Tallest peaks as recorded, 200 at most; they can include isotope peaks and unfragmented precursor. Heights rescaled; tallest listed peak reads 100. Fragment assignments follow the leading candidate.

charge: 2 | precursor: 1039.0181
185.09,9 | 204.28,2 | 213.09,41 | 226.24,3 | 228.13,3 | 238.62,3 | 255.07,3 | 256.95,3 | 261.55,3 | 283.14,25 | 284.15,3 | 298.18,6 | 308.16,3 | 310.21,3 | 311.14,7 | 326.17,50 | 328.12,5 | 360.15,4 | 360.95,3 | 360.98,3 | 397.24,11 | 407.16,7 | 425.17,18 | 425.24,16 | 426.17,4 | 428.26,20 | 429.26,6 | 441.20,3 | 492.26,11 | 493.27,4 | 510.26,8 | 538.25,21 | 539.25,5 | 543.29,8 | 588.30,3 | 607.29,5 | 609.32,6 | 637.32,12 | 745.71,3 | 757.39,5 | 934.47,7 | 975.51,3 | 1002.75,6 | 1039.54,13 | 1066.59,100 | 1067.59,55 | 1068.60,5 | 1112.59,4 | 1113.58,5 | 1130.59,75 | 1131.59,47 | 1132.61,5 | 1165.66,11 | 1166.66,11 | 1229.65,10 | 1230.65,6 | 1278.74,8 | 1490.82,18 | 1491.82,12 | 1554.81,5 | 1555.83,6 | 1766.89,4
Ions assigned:
y4	492.26
y5	607.29
y8	934.47
y10	1130.59
y11	1229.65
y14	1554.81
y16	1766.89
b2	311.14
y4-CH4SO	428.26
y5-CH4SO	543.29
y7-CH4SO	757.39
y10-CH4SO	1066.59
y11-CH4SO	1165.66
y12-CH4SO	1278.74
y14-CH4SO	1490.82
a2	283.14
int. LVP	310.21
int. PDL	326.17
int. DPD	328.12
int. FPD	360.15
int. PDPD	425.17
int. PDLV	425.24
int. DPDL	441.20
int. PDPDL	538.25
int. PDPDLV	637.32
a2 13C	284.15
int. PDPD 13C	426.17
y4-CH4SO 13C	429.26
y4 13C	493.27
int. PDPDL 13C	539.25
y10-CH4SO 13C	1067.59
y10-CH4SO 13C2	1068.60
y10 13C	1131.59
y11-CH4SO 13C	1166.66
y11 13C	1230.65
y14-CH4SO 13C	1491.82
y14 13C	1555.83
Best candidate: YFPDPDLVPVLVDDGM[+15.9949]IR
Posterior probability: 0.90
Modified residues: oxidation on M16
Chemical formula: C95H145N21O29S
Calculated monoisotopic mass: 2076.0238 Da
Precursor mass error: -1.0 ppm
Explained intensity: 79%
Backbone bonds with an ion: 7 of 17
Taxon: Chlorobaculum tepidum
Neutral mass: 2076.022 Da
Order not fixed by the main ion series: Y1-F2, P3-D4, P5-L7, P9-V10, L11-D13, G15-R18

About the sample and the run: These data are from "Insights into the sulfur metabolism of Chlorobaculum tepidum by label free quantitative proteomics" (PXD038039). Taxonomy: Chlorobaculum tepidum TLS. Recorded for this sample: material: whole cell lysate; time: 40 hours post incubation. Proteolytic enzyme: trypsin. MS2 fragmentation method: HCD.